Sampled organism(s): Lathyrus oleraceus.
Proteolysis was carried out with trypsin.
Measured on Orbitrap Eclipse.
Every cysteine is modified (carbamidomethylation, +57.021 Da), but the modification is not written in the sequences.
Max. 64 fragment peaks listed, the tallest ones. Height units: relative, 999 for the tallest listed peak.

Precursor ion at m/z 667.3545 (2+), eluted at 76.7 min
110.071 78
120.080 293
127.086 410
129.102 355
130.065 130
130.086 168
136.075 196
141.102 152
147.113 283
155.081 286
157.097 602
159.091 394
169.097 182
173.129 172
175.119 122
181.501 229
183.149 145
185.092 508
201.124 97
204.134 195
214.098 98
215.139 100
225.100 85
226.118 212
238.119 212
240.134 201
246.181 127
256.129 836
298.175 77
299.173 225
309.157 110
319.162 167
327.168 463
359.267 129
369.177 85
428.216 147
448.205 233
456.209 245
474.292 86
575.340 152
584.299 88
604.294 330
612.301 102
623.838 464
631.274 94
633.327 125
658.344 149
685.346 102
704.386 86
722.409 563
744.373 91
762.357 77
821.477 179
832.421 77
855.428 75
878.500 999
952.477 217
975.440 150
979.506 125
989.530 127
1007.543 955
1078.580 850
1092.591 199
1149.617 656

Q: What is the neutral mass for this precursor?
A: 1332.694 Da. Working: subtract the proton mass 1.00728 from the m/z, then multiply by 2.

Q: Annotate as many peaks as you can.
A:
m/z 120.08: immonium F
m/z 129.10: y1-18
m/z 130.09: y1-17
m/z 141.10: int PA-28
m/z 147.11: y1
m/z 157.10: a2
m/z 169.10: int PA
m/z 185.09: b2
m/z 238.12: b3-18
m/z 240.13: int PAA
m/z 246.18: y2
m/z 256.13: b3
m/z 299.17: a4
m/z 309.16: b4-18
m/z 327.17: b4
m/z 359.27: y3
m/z 369.18: int PAAE
m/z 428.22: a5
m/z 456.21: b5
m/z 474.29: y4
m/z 575.34: y5
m/z 612.30: b7
m/z 623.84: y12^2
m/z 658.34: parent-18^2
m/z 722.41: y6
m/z 821.48: y7
m/z 878.50: y8
m/z 975.44: b10
m/z 989.53: y9-18
m/z 1007.54: y9
m/z 1078.58: y10
m/z 1149.62: y11

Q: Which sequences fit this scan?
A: SPAAEGVFTDLVK - 0.99

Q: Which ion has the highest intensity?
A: It is y8 at m/z 878.500: the last 8 residues (GVFTDLVK), charge 1+.

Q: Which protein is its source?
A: acid phosphatase (KIW84_074475, A0A9D4VSH6, Pisum sativum), residues 101 to 113.